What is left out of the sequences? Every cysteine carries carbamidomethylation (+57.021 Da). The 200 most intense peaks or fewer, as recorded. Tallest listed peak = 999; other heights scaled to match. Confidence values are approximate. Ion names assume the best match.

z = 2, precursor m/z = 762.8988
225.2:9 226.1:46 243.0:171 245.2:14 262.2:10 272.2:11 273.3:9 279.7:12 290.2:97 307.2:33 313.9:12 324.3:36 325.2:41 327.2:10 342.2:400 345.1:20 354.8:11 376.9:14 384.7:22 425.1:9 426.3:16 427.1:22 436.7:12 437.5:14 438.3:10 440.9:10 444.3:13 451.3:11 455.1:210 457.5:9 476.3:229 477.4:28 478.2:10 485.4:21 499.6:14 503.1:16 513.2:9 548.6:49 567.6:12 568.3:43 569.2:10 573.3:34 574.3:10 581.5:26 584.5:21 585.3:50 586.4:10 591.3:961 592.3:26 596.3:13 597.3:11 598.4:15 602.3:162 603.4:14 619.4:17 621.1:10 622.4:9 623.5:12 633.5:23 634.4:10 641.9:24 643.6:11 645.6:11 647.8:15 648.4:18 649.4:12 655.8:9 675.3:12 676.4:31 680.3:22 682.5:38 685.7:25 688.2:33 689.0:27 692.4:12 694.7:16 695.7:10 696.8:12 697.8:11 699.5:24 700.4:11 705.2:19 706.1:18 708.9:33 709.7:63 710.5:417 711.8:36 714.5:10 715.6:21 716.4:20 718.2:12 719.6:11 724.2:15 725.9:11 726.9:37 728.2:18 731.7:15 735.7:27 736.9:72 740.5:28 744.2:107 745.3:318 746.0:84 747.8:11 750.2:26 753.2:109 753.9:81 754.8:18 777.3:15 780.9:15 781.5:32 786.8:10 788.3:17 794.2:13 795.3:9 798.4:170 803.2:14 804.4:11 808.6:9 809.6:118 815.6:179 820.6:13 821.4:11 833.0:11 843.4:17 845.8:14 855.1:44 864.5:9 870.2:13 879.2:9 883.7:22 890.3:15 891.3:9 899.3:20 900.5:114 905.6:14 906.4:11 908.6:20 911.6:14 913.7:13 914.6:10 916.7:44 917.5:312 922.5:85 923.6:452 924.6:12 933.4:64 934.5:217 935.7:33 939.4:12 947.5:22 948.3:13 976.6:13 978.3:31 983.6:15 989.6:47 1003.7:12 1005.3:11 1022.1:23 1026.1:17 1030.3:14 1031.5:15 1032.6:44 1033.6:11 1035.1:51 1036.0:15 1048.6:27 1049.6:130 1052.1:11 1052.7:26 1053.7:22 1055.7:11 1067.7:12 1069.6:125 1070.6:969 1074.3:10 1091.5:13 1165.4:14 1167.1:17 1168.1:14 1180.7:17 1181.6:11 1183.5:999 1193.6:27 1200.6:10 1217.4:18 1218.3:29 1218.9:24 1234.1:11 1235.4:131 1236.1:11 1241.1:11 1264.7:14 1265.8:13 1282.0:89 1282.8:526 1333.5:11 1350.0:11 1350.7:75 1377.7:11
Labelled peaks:
  710.5 y5
  809.6 y6
  923.6 y7
  1070.6 y8
  1183.5 y9
  1282.8 y10
  641.9 y10²⁺
  243.0 b2
  342.2 b3
  455.1 b4
  602.3 b5
  815.6 b7
  1052.7 y8-H2O
  226.1 b2-NH3
  324.3 b3-H2O
  325.2 b3-NH3
  584.5 b5-H2O
  585.3 b5-NH3
  699.5 b6-NH3
  798.4 b7-NH3
  900.5 a8
  753.9 prec-H2O²⁺
  586.4 b5-NH3 M+1
  603.4 b5 M+1
  700.4 b6-NH3 M+1
  924.6 y7 M+1
What it could be:
  NQVIFNVLDWDR[Label:13C(6)] | confident, 99%
Modified residues: a heavy SILAC label on R12; Molecular formula: C63[13C]6H103N19O20; Calculated monoisotopic mass: 1523.7828 Da; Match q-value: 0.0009; Taxon: Saccharomyces cerevisiae; Order taken from the database: N1-Q2, L8-R12

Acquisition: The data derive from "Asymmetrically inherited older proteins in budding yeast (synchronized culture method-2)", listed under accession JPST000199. Biological source: Saccharomyces cerevisiae. The sample: run type: fraction series; material: daughter cells; time: one synchronized cell cycle from virgin G1 cells; fraction: 4. Enzyme: trypsin. Instrument = LTQ Orbitrap. Fragments were measured at unit resolution, so match them within 0.5 m/z.